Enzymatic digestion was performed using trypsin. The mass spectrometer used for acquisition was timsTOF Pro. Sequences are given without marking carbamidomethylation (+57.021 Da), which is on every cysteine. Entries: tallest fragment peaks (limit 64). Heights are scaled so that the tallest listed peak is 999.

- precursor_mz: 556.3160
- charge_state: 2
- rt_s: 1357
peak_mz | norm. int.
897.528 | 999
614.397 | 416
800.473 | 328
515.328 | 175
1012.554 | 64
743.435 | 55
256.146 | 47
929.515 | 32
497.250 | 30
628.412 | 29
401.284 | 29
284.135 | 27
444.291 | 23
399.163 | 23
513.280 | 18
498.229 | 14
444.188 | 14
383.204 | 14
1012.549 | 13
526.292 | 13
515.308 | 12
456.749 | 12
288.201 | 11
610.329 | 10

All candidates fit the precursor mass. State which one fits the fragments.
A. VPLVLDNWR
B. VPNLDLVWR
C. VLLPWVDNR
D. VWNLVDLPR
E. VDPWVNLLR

The answer is E.

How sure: 99%
Annotated peaks: y2 = 288.20, PWV internal = 383.20, DPW internal = 399.16, y3 = 401.28, PWVN internal = 497.25, b4 = 498.23, WVNL internal = 513.28, y4 = 515.33, PWVNL internal = 610.33, y5 = 614.40, y6 = 800.47, y7 = 897.53, y8 = 1012.55